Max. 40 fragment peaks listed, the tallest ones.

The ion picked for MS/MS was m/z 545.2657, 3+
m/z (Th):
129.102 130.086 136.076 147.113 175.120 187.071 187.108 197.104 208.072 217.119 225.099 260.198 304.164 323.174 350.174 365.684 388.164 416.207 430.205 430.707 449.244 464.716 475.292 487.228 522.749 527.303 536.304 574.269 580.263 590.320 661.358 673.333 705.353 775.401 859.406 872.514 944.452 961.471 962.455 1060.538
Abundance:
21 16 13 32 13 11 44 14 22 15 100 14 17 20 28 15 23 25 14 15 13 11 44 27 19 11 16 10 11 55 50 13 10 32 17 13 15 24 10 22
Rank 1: SHYK(cm)VGENADSQIK
Probability correct: 0.75
Neutral mass: 1632.775 Da
Annotation:
mz,ion
147.11,y_1
260.20,y_2
475.29,y_4
590.32,y_5
661.36,y_6
775.40,y_7
961.47,y_9
1060.54,y_10
705.35,y_12^2
225.10,b_2
388.16,b_3
574.27,b_4
673.33,b_5
365.68,b_6^2
859.41,b_7
430.21,b_7^2
487.23,b_8^2
522.75,b_9^2
580.26,b_10^2
129.10,y_1-H2O
130.09,y_1-NH3
944.45,y_9-NH3
197.10,a_2
187.07,internal GE
350.17,internal YK(cm)
449.24,internal YK(cm)V
136.08,imm Y
430.71,b_7^2+i

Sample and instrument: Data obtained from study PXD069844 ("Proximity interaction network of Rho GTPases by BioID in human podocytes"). The biological source of the sample is Homo sapiens. Peptides were generated by digestion with trypsin. The measurements were made on Orbitrap Fusion.